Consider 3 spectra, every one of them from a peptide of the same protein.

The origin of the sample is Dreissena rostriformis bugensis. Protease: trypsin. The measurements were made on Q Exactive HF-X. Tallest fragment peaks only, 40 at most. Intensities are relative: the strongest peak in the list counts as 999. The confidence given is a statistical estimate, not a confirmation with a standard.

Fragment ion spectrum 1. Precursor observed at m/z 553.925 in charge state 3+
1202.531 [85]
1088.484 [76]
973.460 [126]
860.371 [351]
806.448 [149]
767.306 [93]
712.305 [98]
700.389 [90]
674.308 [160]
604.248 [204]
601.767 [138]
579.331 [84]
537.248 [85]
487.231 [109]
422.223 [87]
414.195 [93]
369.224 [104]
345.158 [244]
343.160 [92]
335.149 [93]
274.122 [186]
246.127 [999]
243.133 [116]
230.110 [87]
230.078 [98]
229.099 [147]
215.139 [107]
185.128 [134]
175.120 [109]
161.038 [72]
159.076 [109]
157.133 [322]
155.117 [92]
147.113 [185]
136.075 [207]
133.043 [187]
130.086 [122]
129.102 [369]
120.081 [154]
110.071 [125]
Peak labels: y_1 = 147.113 | y_4 = 422.223 | y_5 = 537.248 | y_6 = 674.308 | y_8 = 860.371 | y_9 = 973.460 | y_9²⁺ = 487.231 | y_10 = 1088.484 | y_11 = 1202.531 | y_11²⁺ = 601.767 | b_2 = 274.122 | b_3 = 345.158 | y_1-H2O = 129.102 | y_1-NH3 = 130.086 | a_1 = 133.043 | a_2 = 246.127 | internal LA-CO = 157.133 | internal LA = 185.128 | internal ND = 230.078 | internal IND = 343.160 | internal AIND = 414.195 | H immonium = 110.071
Possible peptides:
1) C(cam)LAINDLGEHDTSSK - 0.99

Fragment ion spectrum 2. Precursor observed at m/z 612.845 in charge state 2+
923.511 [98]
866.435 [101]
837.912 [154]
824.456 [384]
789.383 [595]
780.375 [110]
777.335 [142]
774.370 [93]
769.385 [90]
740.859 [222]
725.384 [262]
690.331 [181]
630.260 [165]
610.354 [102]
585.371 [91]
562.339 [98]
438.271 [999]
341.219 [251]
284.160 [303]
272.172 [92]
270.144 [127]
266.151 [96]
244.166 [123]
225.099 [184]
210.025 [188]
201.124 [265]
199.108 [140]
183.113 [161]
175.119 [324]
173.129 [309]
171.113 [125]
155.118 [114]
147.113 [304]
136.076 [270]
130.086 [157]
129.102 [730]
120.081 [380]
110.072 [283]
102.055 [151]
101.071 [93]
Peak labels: y_1 = 147.113 | y_2 = 244.166 | y_3 = 341.219 | y_4 = 438.271 | y_6 = 610.354 | y_7 = 725.384 | y_8 = 824.456 | y_9 = 923.511 | b_2 = 201.124 | y_1-H2O = 129.102 | y_1-NH3 = 130.086 | b_2-H2O = 183.113 | b_3-H2O = 284.160 | a_2 = 173.129 | internal TP-CO = 171.113 | internal TP = 199.108 | internal ATP = 270.144
Possible peptides:
1) LSTVVDATPPPK - 0.99

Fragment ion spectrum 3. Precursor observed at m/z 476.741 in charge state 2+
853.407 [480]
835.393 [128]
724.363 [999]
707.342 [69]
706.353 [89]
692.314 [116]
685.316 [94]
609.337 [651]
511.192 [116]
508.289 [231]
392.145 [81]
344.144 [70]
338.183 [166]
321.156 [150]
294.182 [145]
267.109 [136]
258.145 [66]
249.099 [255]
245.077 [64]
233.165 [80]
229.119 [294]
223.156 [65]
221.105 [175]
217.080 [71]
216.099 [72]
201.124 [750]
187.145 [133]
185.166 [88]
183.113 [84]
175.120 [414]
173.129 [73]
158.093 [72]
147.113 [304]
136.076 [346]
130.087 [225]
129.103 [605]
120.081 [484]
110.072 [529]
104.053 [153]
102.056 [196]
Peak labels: y_1 = 175.120 | y_2 = 338.183 | y_4 = 508.289 | y_5 = 609.337 | y_6 = 724.363 | y_7 = 853.407 | b_2 = 229.119 | b_3 = 344.144 | y_1-NH3 = 158.093 | y_2-NH3 = 321.156 | y_6-H2O = 706.353 | y_6-NH3 = 707.342 | y_7-H2O = 835.393 | a_2 = 201.124 | internal DT = 217.080 | internal ED = 245.077 | E immonium = 102.056 | Y immonium = 136.076
Possible peptides:
1) VEDTGIYR - 0.99

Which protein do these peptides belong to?
Uncharacterized protein (DPMN_000991, A0A9D4MK40, Dreissena polymorpha).

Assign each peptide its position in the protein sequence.
LSTVVDATPPPK (753-764), VEDTGIYR (798-805), CLAINDLGEHDTSSK (806-820).

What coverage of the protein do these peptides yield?
The peptides cover 35 of the 1276 residues, i.e. 3%.